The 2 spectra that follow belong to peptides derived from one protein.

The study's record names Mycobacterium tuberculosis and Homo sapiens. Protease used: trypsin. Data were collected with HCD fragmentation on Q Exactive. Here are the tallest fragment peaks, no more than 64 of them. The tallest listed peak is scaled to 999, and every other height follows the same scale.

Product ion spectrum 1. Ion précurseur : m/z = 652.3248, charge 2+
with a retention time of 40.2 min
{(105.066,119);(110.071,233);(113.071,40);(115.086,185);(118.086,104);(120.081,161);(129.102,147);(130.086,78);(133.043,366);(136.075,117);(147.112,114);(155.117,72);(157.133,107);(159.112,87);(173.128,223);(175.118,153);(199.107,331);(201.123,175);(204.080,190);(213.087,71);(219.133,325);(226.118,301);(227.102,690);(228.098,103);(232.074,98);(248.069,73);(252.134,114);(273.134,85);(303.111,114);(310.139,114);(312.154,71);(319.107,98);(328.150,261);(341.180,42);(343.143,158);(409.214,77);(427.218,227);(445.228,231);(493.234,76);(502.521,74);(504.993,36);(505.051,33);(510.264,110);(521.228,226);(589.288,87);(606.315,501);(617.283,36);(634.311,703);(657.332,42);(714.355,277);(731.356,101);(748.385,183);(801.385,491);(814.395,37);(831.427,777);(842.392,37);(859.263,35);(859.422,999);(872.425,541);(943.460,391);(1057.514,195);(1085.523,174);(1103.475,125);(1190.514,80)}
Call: RFC[Carbamidomethyl]GLPQPETV [secure]
Ions assigned: 118.086 y1, 120.081 F immonium, 133.043 C(cam) immonium, 201.123 y2-H2O, 219.133 y2, 310.139 int. PET-H2O, 328.150 int. PET, 427.218 y4-H2O, 445.228 y4, 493.234 a4, 521.228 b4, 606.315 a5, 617.283 b5-NH3, 634.311 b5, 831.427 a7, 842.392 b7-NH3, 859.422 b7, 1085.523 b9

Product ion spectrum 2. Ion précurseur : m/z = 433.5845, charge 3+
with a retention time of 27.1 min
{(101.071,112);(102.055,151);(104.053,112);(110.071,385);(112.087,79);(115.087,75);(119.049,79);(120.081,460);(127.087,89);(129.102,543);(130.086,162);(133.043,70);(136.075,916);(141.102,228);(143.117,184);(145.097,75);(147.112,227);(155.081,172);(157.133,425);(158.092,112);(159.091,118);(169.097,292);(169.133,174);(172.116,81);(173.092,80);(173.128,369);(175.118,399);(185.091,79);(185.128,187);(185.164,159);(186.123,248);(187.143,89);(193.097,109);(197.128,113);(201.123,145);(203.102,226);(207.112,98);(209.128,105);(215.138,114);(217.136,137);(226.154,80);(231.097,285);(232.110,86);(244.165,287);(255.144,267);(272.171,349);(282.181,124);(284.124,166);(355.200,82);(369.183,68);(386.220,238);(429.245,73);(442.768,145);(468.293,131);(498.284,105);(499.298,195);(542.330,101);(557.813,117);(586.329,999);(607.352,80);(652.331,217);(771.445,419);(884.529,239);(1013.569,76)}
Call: LATELK[Carbamidomethyl]SLNPR [probable]
Ions assigned: 102.055 E immonium, 112.087 R-NH3 immonium, 157.133 a2, 158.092 y1-NH3, 175.118 y1, 185.128 b2, 255.144 y2-NH3, 272.171 y2, 369.183 y3-NH3, 442.768 y7++, 498.284 y8-H2O++, 499.298 y4, 557.813 y9++, 586.329 y5, 771.445 y6, 884.529 y7, 1013.569 y8

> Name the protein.
Myeloperoxidase (MPO, P05164, Homo sapiens).

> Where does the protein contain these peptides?
LATELKSLNPR (426-436), RFCGLPQPETV (604-614).

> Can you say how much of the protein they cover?
They cover 3% of the protein, 22 of its 745 residues.